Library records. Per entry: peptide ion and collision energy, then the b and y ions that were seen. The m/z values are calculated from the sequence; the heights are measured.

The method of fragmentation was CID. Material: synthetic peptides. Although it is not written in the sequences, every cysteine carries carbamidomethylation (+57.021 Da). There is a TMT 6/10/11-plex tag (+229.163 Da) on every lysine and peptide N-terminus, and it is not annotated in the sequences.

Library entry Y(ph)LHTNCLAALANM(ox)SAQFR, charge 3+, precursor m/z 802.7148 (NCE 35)
1. 677.315[100] b9++
2. 641.796[85] b8++
3. 769.375[84] b11++
4. 940.431[69] y8
5. 733.857[59] b10++
6. 606.278[57] b7++
7. 869.393[48] y7
8. 549.736[44] b6++
9. 734.855[43] y13++
10. 1124.552[43] y10
11. 1053.515[35] y9
12. 826.397[23] b12++
13. 1116.513[23] b17++
14. 1195.589[23] y11
15. 608.315[22] y5
16. 791.877[21] y14++
17. 723.343[19] b3
18. 755.350[19] y6
19. 469.720[17] b5++
20. 1042.978[16] b16++
21. 899.915[13] b13++
22. 450.246[10] y3
23. 527.261[10] y9++
24. 586.284[9] b2
25. 322.187[8] y2
26. 943.431[8] b14++
27. 473.200[7] b1
28. 521.283[7] y4
29. 824.391[7] b4
30. 598.298[6] y11++
31. 654.840[6] y12++
32. 938.433[6] b5
33. 1308.673[6] y12
34. 842.401[5] y15++
35. 362.175[4] b3++
36. 470.719[4] y8++
37. 562.779[4] y10++
38. 910.930[4] y16++
39. 978.949[4] b15++
40. 1211.548[4] b7
41. 378.179[3] y6++
42. 412.699[3] b4++
43. 1098.464[3] b6
44. 1282.585[3] b8
45. 1353.622[3] b9
46. 967.472[2] y17++
47. 1468.703[2] y13

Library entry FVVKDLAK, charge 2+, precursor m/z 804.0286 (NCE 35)
1. 1047.660[100] b5
2. 560.397[89] y3
3. 1231.781[31] b7
4. 524.334[30] b5++
5. 376.276[27] y1
6. 615.913[25] y7++
7. 476.307[23] b2
8. 1230.819[23] y7
9. 675.424[22] y4
10. 1032.682[22] y5
11. 1131.750[22] y6
12. 377.239[19] b1
13. 932.633[18] b4
14. 575.375[15] b3
15. 447.313[14] y2
16. 1160.744[14] b6
17. 566.379[9] y6++
18. 580.876[7] b6++
19. 516.845[6] y5++
20. 466.820[3] b4++

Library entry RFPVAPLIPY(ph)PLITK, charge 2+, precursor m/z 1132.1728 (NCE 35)
1. 800.544[100] y5
2. 1123.719[90] b8
3. 1140.627[83] y7
4. 1010.635[70] b7
5. 1253.711[56] y8
6. 1463.848[56] y10
7. 729.461[52] b4
8. 1043.574[52] y6
9. 376.276[39] y1
10. 477.323[32] y2
11. 1534.885[21] y11
12. 1787.022[21] b13
13. 1366.795[20] y9
14. 386.271[17] b1
15. 1878.074[15] y14
16. 939.541[14] y14++
17. 944.539[13] b14++
18. 817.480[12] y12++
19. 533.340[10] b2
20. 837.473[10] b12++
21. 894.015[10] b13++
22. 590.407[9] y3
23. 897.551[9] b6
24. 1633.953[9] y12
25. 1888.070[9] b14
26. 1220.772[8] b9
27. 1731.006[8] y13
28. 767.946[7] y11++
29. 630.393[6] b3
30. 866.007[5] y13++
31. 1673.938[5] b12
32. 505.821[4] b7++
33. 703.492[4] y4
34. 732.427[4] y10++
35. 780.931[4] b11++
36. 562.363[3] b8++
37. 627.359[3] y8++
38. 1560.854[2] b11

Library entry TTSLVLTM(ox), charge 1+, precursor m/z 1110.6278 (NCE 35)
1. 731.450[100] b5
2. 844.534[95] b6
3. 945.582[72] b7
4. 632.382[43] b4
5. 519.298[14] b3
6. 432.266[4] b2

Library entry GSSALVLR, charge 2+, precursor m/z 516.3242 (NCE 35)
1. 744.445[100] b6
2. 645.377[82] b5
3. 745.457[45] y7
4. 857.529[45] b7
5. 175.119[29] y1
6. 532.293[27] b4
7. 658.425[7] y6
8. 461.256[5] b3
9. 287.192[4] b1
10. 288.203[4] y2
11. 374.224[4] b2
12. 571.393[4] y5
13. 387.271[3] y3
14. 500.355[3] y4

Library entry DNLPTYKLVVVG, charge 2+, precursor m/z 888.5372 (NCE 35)
1. 801.487[100] b10++
2. 751.953[88] b9++
3. 851.021[37] b11++
4. 702.419[29] b8++
5. 645.877[12] b7++
6. 1204.750[12] y9
7. 572.324[10] b3
8. 459.240[7] b2
9. 345.197[4] b1
10. 843.586[2] y6
11. 933.488[2] b6
12. 1431.877[2] y11
13. 770.425[1] b5
14. 1317.834[1] y10

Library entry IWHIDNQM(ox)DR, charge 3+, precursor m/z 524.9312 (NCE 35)
1. 333.700[100] b3++
2. 447.755[82] b5++
3. 666.393[79] b3
4. 794.310[74] y6
5. 679.283[34] y5
6. 390.242[24] b4++
7. 699.837[21] b9++
8. 907.394[21] y7
9. 454.201[18] y7++
10. 615.770[13] y9++
11. 175.119[8] y1
12. 343.254[8] b1
13. 529.334[8] b2
14. 568.806[8] b7++
15. 437.181[5] y3
16. 565.240[5] y4
17. 642.324[5] b8++
18. 779.477[3] b4